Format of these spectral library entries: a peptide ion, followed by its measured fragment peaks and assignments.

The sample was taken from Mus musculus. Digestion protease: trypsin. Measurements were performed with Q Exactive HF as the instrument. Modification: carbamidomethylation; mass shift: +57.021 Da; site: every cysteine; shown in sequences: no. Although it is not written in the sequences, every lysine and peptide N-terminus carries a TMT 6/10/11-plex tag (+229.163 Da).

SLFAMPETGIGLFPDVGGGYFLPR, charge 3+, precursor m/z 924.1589
• 104.053 / 5 "M immonium"
• 120.081 / 22 "F immonium"
• 136.076 / 5 "Y immonium"
• 143.118 / 6 "internal GI-CO"
• 171.113 / 4 "internal GI"
• 175.119 / 8 "y1"
• 185.092 / 7 "internal PD-CO"
• 199.108 / 7 "internal PE-CO"
• 213.087 / 22 "internal PD"
• 227.103 / 15 "internal PE"
• 230.170 / 14 "tag ion"
• 255.145 / 9 "y2-NH3"
• 272.172 / 15 "y2"
• 310.140 / 20 "internal PET-H2O"
• 312.156 / 5 "internal PDV"
• 317.203 / 6 "b1"
• 328.150 / 5 "internal PET"
• 367.162 / 9
• 376.276 / 8
• 385.172 / 5 "internal PETG"
• 385.257 / 5 "y3"
• 430.287 / 14 "b2"
• 549.361 / 5 "a3"
• 555.278 / 6 "internal PETGIG"
• 573.298 / 4
• 577.356 / 32 "b3"
• 618.290 / 5
• 620.399 / 7 "a4"
• 648.393 / 81 "b4"
• 751.439 / 10 "a5"
• 779.434 / 100 "b5"
• 809.431 / 5 "y7"
• 866.454 / 22 "y8"
• 965.522 / 36 "y9"
• 1005.529 / 10 "b7"
• 1080.549 / 10 "y10"
• 1163.599 / 14 "b9"
• 1177.602 / 38 "y11"
• 1324.672 / 8 "y12"
• 1333.707 / 4 "b11"
Confidence: 99%

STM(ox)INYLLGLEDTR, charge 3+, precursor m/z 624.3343
• 136.076 / 68 "Y immonium"
• 143.118 / 10 "internal LG-CO"
• 158.093 / 13 "y1-NH3"
• 171.113 / 7 "internal LG"
• 175.119 / 22 "y1"
• 228.134 / 6 "internal IN"
• 230.171 / 24 "tag ion"
• 232.141 / 6
• 249.159 / 6
• 259.141 / 10 "y2-NH3"
• 274.141 / 17
• 276.167 / 100 "y2"
• 283.147 / 12
• 293.692 / 11
• 317.203 / 6 "b1"
• 364.711 / 9
• 376.276 / 11
• 391.195 / 11 "y3"
• 400.240 / 8 "b2-H2O"
• 418.251 / 25 "b2"
• 446.243 / 12
• 478.243 / 9
• 501.288 / 14 "b3-CH4SO"
• 520.237 / 7 "y4"
• 565.286 / 67 "b3"
• 586.377 / 6
• 614.370 / 8 "b4-CH4SO"
• 650.376 / 9 "a4"
• 678.371 / 25 "b4"
• 690.343 / 45 "y6"
• 700.420 / 5
• 715.459 / 6
• 728.415 / 29 "b5-CH4SO"
• 792.414 / 39 "b5"
• 803.427 / 31 "y7"
• 863.483 / 11
• 891.478 / 10 "b6-CH4SO"
• 916.514 / 8 "y8"
• 927.482 / 7 "a6"
• 955.476 / 14 "b6"
Confidence: 99%

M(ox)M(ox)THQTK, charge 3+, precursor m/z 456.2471
• 101.072 / 13 "Q immonium"
• 110.072 / 100 "H immonium"
• 140.071 / 4
• 175.119 / 11
• 185.093 / 4
• 230.171 / 31 "tag ion"
• 235.153 / 4
• 267.152 / 4
• 281.669 / 6
• 294.189 / 7 "y3-H2O(2+)"
• 303.682 / 16
• 313.207 / 7
• 313.668 / 4
• 326.193 / 6
• 326.675 / 7
• 335.681 / 14
• 342.234 / 12
• 354.206 / 9
• 371.724 / 9 "y4(2+)"
• 376.276 / 37 "y1"
• 377.206 / 6 "b1"
• 381.709 / 5
• 396.245 / 8
• 407.905 / 9
• 423.243 / 5
• 424.245 / 6
• 429.239 / 5
• 453.266 / 9
• 460.243 / 7 "b2-CH4SO"
• 469.298 / 10
• 477.324 / 59 "y2"
• 479.282 / 8
• 497.293 / 24
• 533.296 / 8
• 561.291 / 12 "b3-CH4SO"
• 587.373 / 9 "y3-H2O"
• 588.356 / 21 "y3-NH3"
• 605.383 / 33 "y3"
• 606.356 / 7
• 634.352 / 9
Confidence: 99%

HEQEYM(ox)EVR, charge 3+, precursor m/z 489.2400
• 101.072 / 23 "Q immonium"
• 102.056 / 58 "E immonium"
• 110.072 / 29 "H immonium"
• 112.087 / 11 "R-NH3 immonium"
• 115.087 / 10
• 116.071 / 12
• 136.076 / 61 "Y immonium"
• 158.093 / 27 "y1-NH3"
• 170.121 / 33
• 173.150 / 12
• 175.119 / 79 "y1"
• 176.160 / 13
• 184.118 / 16 "b1(2+)"
• 213.087 / 12
• 230.170 / 100 "tag ion"
• 240.098 / 8
• 241.082 / 8
• 247.108 / 12
• 248.639 / 10 "b2(2+)"
• 257.151 / 28
• 274.188 / 60 "y2"
• 288.203 / 10
• 298.672 / 12
• 304.162 / 11
• 312.669 / 22 "b3(2+)"
• 339.234 / 32 "a1"
• 367.229 / 94 "b1"
• 376.277 / 9
• 385.219 / 12 "y3-H2O"
• 403.229 / 15 "y3"
• 457.268 / 7
• 468.279 / 11 "a2"
• 486.265 / 34 "y4-CH4SO"
• 496.273 / 48 "b2"
• 624.331 / 17 "b3"
• 649.331 / 34 "y5-CH4SO"
• 689.331 / 13
• 753.374 / 11 "b4"
• 760.362 / 9
• 778.375 / 16 "y6-CH4SO"
Confidence: 99%

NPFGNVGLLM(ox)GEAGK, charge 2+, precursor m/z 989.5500
• 110.072 / 7
• 120.081 / 5 "F immonium"
• 173.150 / 7
• 175.157 / 5
• 176.160 / 8
• 188.160 / 8
• 217.134 / 6
• 230.171 / 100 "tag ion"
• 273.213 / 6
• 302.150 / 5 "internal PFG"
• 316.219 / 30 "a1"
• 344.213 / 77 "b1"
• 376.276 / 18 "y1"
• 416.193 / 10 "internal PFGN"
• 433.298 / 24 "y2"
• 441.268 / 10 "b2"
• 504.335 / 26 "y3"
• 515.262 / 6 "internal PFGNV"
• 555.257 / 7
• 560.341 / 13 "a3"
• 588.336 / 11 "b3"
• 633.379 / 5 "y4"
• 645.357 / 11 "b4"
• 690.400 / 25 "y5"
• 731.405 / 10 "a5"
• 759.400 / 30 "b5"
• 773.437 / 27 "y6-CH4SO"
• 830.476 / 10 "a6"
• 858.469 / 12 "b6"
• 886.521 / 18 "y7-CH4SO"
• 915.490 / 16 "b7"
• 957.548 / 15 "parent-CH4SO(2+)"
• 999.608 / 6 "y8-CH4SO"
• 1000.582 / 8 "a8"
• 1028.578 / 13 "b8"
• 1056.628 / 22 "y9-CH4SO"
• 1141.660 / 6 "b9"
• 1155.695 / 6 "y10-CH4SO"
• 1326.762 / 7 "y12-CH4SO"
• 1570.882 / 6 "y14-CH4SO"
Confidence: 99%